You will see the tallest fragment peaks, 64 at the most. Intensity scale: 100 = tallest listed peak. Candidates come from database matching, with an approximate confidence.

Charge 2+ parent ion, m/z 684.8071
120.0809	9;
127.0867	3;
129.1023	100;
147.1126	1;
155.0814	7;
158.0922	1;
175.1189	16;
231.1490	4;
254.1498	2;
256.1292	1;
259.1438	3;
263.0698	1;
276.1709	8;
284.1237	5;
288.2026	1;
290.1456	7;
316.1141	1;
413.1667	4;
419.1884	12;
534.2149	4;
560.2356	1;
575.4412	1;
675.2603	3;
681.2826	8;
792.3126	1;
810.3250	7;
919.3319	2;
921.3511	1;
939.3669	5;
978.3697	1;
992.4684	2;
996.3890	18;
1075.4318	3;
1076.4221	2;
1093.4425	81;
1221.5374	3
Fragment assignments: 175.12 y1, 290.15 y2, 419.19 y3, 534.21 y4, 681.28 y5, 810.33 y6, 939.37 y7, 996.39 y8, 1093.44 y9, 1221.54 y10, 276.17 b2, 158.09 y1-NH3, 792.31 y6-H2O, 921.35 y7-H2O, 1075.43 y9-H2O, 1076.42 y9-NH3, 259.14 b2-NH3, 127.09 PG-CO internal, 155.08 PG internal, 284.12 PGE internal, 316.11 GEE internal, 413.17 PGEE internal, 560.24 PGEEF internal, 675.26 PGEEFD internal, 120.08 immonium F
Plausible peptides:
1) FKPGEEFDEDR (confidence 99%)
Modified residues: none
Formula: C60H85N15O22
Calculated mass: 1367.5994 Da
Error: +0.2 ppm
Share of listed intensity explained: 65%
Bond coverage: 10 of 10
Residues whose order the peaks leave open: none

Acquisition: Organisms in this study: Spodoptera frugiperda and Trichoplusia ni. Experimental condition: strain: Sf21; material: cells; extract: tryptic peptides, high pH reversed-phase prefractionated; method: MaxQuant Andromeda peak list, HCD FTMS. enzyme=trypsin. Multiply charged fragments may be listed at their singly charged m/z, since the data were charge-deconvoluted.